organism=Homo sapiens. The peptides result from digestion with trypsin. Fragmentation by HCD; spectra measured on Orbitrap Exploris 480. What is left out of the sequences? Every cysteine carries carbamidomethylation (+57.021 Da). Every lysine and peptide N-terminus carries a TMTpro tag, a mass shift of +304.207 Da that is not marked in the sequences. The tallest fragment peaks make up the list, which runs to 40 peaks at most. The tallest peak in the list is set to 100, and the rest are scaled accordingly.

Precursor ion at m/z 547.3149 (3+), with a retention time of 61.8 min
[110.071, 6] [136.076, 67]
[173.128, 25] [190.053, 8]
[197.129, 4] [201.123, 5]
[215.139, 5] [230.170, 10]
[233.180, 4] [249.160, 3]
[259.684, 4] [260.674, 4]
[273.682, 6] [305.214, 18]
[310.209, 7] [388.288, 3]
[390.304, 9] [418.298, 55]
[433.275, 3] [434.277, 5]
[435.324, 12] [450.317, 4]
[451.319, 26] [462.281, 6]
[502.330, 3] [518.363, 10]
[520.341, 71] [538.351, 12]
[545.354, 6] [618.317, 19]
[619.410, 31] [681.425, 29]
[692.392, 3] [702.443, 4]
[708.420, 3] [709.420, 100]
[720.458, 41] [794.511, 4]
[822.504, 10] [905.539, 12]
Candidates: {"LQYITVS[Phospho]K": "99%"}
PTMs: phosphorylation on S7
Calculated mass: 1638.9243 Da
Mass error: -0.9 ppm
Share of listed intensity explained: 85%
Taxon: Homo sapiens
Residues whose order the peaks leave open: Q2-Y3, T5-V6
Peak labels: 136.076 is immonium Y; 173.128 is internal TV-CO; 197.129 is internal IT-H2O; 201.123 is internal TV; 215.139 is internal IT; 260.674 is y(2)-H3PO4++; 305.214 is whole tag; 310.209 is y(3)-H3PO4++; 390.304 is a(1); 418.298 is b(1); 451.319 is y(1); 518.363 is a(2); 520.341 is y(2)-H3PO4; 618.317 is y(2); 619.410 is y(3)-H3PO4; 681.425 is a(3); 692.392 is b(3)-NH3; 709.420 is b(3); 720.458 is y(4)-H3PO4; 794.511 is a(4); 822.504 is b(4); 905.539 is b(5)-H2O